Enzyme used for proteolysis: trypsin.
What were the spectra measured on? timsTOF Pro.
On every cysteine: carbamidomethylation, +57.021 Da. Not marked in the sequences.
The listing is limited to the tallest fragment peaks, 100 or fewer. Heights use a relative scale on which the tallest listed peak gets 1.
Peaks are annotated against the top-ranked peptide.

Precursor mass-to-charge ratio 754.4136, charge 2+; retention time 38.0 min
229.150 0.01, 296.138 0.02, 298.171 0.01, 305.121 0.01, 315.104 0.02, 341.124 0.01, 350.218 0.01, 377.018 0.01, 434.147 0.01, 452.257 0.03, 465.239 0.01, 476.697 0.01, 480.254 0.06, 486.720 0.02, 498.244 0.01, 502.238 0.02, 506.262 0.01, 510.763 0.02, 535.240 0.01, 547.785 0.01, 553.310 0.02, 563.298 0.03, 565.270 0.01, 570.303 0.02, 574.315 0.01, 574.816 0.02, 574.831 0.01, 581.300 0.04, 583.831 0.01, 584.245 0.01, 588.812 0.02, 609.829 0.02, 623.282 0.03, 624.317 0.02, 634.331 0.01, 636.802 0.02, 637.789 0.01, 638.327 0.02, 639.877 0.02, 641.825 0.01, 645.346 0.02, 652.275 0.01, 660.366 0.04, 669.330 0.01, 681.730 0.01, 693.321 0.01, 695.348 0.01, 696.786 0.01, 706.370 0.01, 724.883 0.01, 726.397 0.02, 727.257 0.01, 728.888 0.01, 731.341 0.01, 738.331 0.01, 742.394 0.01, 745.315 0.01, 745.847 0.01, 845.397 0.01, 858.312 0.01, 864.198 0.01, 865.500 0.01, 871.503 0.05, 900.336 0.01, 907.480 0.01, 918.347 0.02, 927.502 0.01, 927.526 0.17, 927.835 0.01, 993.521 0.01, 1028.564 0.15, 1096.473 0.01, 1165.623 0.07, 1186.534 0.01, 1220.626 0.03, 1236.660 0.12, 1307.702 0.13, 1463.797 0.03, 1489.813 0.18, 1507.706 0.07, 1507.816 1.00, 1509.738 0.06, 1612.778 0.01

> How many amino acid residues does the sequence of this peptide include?
A total of 15 residues.

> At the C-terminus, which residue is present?
R, that is, arginine.

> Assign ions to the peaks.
[(660.366, "y6"), (927.526, "y9 +GPL"), (1028.564, "y10 +T"), (1165.623, "y11 +H"), (1236.660, "y12 +A"), (1307.702, "y13 +A"), (480.254, "b5"), (581.300, "b6 +T"), (638.327, "b7 +G"), (1220.626, "b13"), (574.315, "y11-H2O²⁺"), (574.816, "y11-NH3²⁺"), (609.829, "y12-H2O²⁺"), (645.346, "y13-H2O²⁺"), (563.298, "b6-H2O"), (452.257, "a5"), (553.310, "a6"), (1507.816, "prec")]

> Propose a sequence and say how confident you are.
TVAAHTGPLGVSELR 99%

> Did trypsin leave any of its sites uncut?
None were missed.

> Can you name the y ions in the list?
y6, y9, y10, y11, y12 and y13.

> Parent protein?
Uncharacterized LOC116054692 (LOC116054692, A0A8C9Y2M6, Sander lucioperca), residues 419 to 433.

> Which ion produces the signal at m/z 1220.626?
m/z 1220.626 is assigned as b13, that is, the first 13 residues (TVAAHTGPLGVSE), charge 1+.